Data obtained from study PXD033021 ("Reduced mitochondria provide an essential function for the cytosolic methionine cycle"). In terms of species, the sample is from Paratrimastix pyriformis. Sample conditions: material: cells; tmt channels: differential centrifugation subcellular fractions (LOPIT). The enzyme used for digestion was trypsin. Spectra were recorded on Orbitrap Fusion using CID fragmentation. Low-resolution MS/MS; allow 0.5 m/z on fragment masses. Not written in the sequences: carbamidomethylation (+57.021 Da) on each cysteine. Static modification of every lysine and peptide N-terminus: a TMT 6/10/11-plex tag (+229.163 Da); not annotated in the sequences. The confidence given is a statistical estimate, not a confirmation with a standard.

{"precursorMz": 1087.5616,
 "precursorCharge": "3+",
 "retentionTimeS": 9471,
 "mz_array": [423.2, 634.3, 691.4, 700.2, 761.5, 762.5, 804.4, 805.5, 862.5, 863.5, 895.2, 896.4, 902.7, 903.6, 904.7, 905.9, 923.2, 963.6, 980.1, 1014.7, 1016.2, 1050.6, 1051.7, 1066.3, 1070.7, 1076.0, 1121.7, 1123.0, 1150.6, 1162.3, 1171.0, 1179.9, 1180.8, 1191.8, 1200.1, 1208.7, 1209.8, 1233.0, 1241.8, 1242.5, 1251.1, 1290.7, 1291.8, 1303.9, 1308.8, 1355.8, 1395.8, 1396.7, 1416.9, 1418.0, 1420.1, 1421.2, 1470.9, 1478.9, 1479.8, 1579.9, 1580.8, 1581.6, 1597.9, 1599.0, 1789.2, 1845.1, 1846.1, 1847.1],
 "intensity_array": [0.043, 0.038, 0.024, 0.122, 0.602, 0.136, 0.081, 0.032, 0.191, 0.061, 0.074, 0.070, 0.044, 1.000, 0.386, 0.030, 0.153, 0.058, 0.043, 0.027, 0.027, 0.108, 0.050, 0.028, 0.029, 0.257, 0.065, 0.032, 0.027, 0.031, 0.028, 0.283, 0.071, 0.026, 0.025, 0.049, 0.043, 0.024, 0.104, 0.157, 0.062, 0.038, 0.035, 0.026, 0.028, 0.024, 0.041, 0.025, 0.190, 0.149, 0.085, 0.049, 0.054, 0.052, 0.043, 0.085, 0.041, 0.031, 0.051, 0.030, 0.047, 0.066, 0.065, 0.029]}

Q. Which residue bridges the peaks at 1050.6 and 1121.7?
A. The interval measures 71.1 and matches alanine (A), residue mass 71.0.

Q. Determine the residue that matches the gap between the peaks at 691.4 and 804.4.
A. A difference of 113.0 is observed; it matches leucine or isoleucine (L/I), residue mass 113.1.

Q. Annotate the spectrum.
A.
423.2 y3+
761.5 y6+
862.5 y7+
963.6 y8+
1050.6 y9+
1121.7 y10+
1208.7 y11+
1355.8 y12+
923.2 y16++
1179.9 y21++
691.4 b4+
804.4 b5+
903.6 b6+
1303.9 b10+
1416.9 b11+
1070.7 b17++
1200.1 b20++
1420.1 b24++
1241.8 b21-H2O++
762.5 y6+ M+1
863.5 y7+ M+1
904.7 b6+ M+1
1051.7 y9+ M+1
1209.8 y11+ M+1
1418.0 b11+ M+1

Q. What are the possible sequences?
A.
1. FDQALVPTTTLPNYDFSASTTPQLTFR (confidence 99%)

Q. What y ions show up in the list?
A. y3, y6, y7, y8, y9, y10, y11, y12, y16 and y21.